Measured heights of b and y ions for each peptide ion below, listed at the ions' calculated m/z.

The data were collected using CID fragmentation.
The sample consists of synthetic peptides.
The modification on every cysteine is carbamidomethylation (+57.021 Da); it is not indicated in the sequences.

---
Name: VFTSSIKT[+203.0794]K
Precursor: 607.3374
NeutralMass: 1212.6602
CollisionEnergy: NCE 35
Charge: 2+
data:
- [247.144, 41, "b2"]
- [348.192, 22, "b3"]
- [390.229, 3, "y5 2+"]
- [433.745, 3, "y6 2+"]
- [435.224, 4, "b4"]
- [451.240, 16, "y2"]
- [484.269, 93, "y7 2+"]
- [522.256, 9, "b5"]
- [534.285, 3, "b8 2+"]
- [557.803, 53, "y8 2+"]
- [579.335, 40, "y3"]
- [635.340, 17, "b6"]
- [692.419, 27, "y4"]
- [763.435, 22, "b7"]
- [779.451, 24, "y5"]
- [866.483, 47, "y6"]
- [967.531, 100, "y7"]
- [1067.562, 12, "b8"]

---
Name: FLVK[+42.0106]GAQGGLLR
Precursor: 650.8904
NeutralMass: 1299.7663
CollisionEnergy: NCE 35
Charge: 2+
data:
- [261.160, 21, "b2"]
- [288.203, 10, "y2"]
- [357.716, 1, "y7 2+"]
- [360.228, 14, "b3"]
- [393.729, 2, "b7 2+"]
- [401.287, 5, "y3"]
- [450.751, 2, "b9 2+"]
- [458.309, 10, "y4"]
- [471.280, 25, "y9 2+"]
- [507.293, 1, "b10 2+"]
- [515.330, 34, "y5"]
- [520.814, 83, "y10 2+"]
- [530.334, 30, "b4"]
- [563.835, 8, "b11 2+"]
- [577.356, 6, "y11 2+"]
- [587.355, 10, "b5"]
- [643.389, 20, "y6"]
- [658.392, 4, "b6"]
- [714.426, 18, "y7"]
- [771.447, 90, "y8"]
- [786.451, 21, "b7"]
- [843.472, 8, "b8"]
- [900.494, 5, "b9"]
- [941.553, 100, "y9"]
- [1013.578, 13, "b10"]
- [1040.621, 48, "y10"]
- [1126.662, 13, "b11"]
- [1153.705, 16, "y11"]

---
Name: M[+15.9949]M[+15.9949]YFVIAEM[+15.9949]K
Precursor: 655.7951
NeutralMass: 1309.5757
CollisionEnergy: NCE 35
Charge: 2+
data:
- [294.148, 17, "y2"]
- [295.078, 27, "b2"]
- [423.191, 14, "y3"]
- [458.141, 25, "b3"]
- [494.228, 100, "y4"]
- [605.210, 24, "b4"]
- [607.312, 81, "y5"]
- [704.278, 39, "b5"]
- [706.380, 53, "y6"]
- [817.362, 47, "b6"]
- [853.449, 58, "y7"]
- [888.399, 15, "b7"]
- [1016.512, 76, "y8"]
- [1017.442, 36, "b8"]
- [1163.547, 5, "y9"]
- [1164.477, 7, "b9"]

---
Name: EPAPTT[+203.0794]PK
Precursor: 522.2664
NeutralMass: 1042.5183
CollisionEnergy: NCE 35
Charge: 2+
data:
- [227.103, 4, "b2"]
- [244.166, 18, "y2"]
- [298.140, 8, "b3"]
- [373.700, 100, "y5 2+"]
- [409.219, 49, "y6 2+"]
- [457.745, 4, "y7 2+"]
- [548.293, 16, "y3"]
- [649.340, 5, "y4"]
- [746.393, 61, "y5"]
- [817.430, 13, "y6"]

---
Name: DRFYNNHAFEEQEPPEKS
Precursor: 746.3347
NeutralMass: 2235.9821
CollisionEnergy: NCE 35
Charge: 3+
data:
- [234.145, 2, "y2"]
- [460.240, 23, "y4"]
- [474.210, 19, "b7 2+"]
- [509.728, 20, "b8 2+"]
- [557.293, 51, "y5"]
- [582.267, 2, "b4"]
- [583.262, 10, "b9 2+"]
- [645.796, 1, "y11 2+"]
- [647.784, 15, "b10 2+"]
- [686.336, 3, "y6"]
- [696.310, 7, "b5"]
- [712.305, 17, "b11 2+"]
- [714.326, 11, "y12 2+"]
- [771.347, 1, "y13 2+"]
- [776.334, 18, "b12 2+"]
- [810.353, 12, "b6"]
- [814.394, 3, "y7"]
- [828.368, 1, "y14 2+"]
- [840.856, 100, "b13 2+"]
- [889.382, 12, "b14 2+"]
- [937.908, 3, "b15 2+"]
- [943.437, 6, "y8"]
- [947.412, 8, "b7"]
- [983.434, 2, "y16 2+"]
- [1002.430, 45, "b16 2+"]
- [1018.449, 6, "b8"]
- [1072.479, 8, "y9"]
- [1165.517, 3, "b9"]
- [1219.548, 18, "y10"]
- [1290.585, 6, "y11"]
- [1294.560, 2, "b10"]
- [1680.704, 3, "b13"]